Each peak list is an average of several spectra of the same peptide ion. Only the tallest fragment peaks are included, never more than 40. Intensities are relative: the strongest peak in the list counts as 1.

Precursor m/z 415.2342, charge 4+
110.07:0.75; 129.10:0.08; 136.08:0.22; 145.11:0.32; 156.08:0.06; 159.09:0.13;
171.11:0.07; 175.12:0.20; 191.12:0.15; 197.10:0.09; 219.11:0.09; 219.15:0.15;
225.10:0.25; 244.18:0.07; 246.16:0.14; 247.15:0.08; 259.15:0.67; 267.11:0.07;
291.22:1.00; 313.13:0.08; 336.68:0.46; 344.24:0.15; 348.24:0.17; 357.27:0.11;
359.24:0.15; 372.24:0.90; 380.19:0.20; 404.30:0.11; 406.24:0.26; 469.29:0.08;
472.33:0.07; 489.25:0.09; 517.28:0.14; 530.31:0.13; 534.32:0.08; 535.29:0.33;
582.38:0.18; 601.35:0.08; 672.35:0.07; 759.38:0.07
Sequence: (+144.10)-NIPLVFASHEDK(+144.10)
Match probability: 99%
Elemental formula: C70[13C]6H120N18[15N]2O21 | Monoisotopic mass: 1656.9079 Da | Intensity explained: 77% | Backbone bonds with an ion: 10 of 11 | Order not fixed by the main ion series: F6-A7
What each peak is:
110.07:0.75 [immonium H]; 129.10:0.08 [unassigned]; 136.08:0.22 [unassigned]; 145.11:0.32 [whole tag]; 156.08:0.06 [unassigned]; 159.09:0.13 [unassigned];
171.11:0.07 [unassigned]; 175.12:0.20 [unassigned]; 191.12:0.15 [int. FA-CO]; 197.10:0.09 [int. SH-CO]; 219.11:0.09 [int. FA]; 219.15:0.15 [int. VF-CO];
225.10:0.25 [int. SH]; 244.18:0.07 [unassigned]; 246.16:0.14 [unassigned]; 247.15:0.08 [int. VF]; 259.15:0.67 [b1]; 267.11:0.07 [int. HE];
291.22:1.00 [y1]; 313.13:0.08 [unassigned]; 336.68:0.46 [y4(2+)]; 344.24:0.15 [a2]; 348.24:0.17 [unassigned]; 357.27:0.11 [unassigned];
359.24:0.15 [unassigned]; 372.24:0.90 [b2]; 380.19:0.20 [y5(2+)]; 404.30:0.11 [unassigned]; 406.24:0.26 [y2]; 469.29:0.08 [b3];
472.33:0.07 [unassigned]; 489.25:0.09 [y7(2+)]; 517.28:0.14 [y3-H2O]; 530.31:0.13 [unassigned]; 534.32:0.08 [unassigned]; 535.29:0.33 [y3];
582.38:0.18 [b4]; 601.35:0.08 [unassigned]; 672.35:0.07 [y4]; 759.38:0.07 [y5]

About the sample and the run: The sample was obtained from Plasmodium falciparum. MS2 fragmentation method: HCD.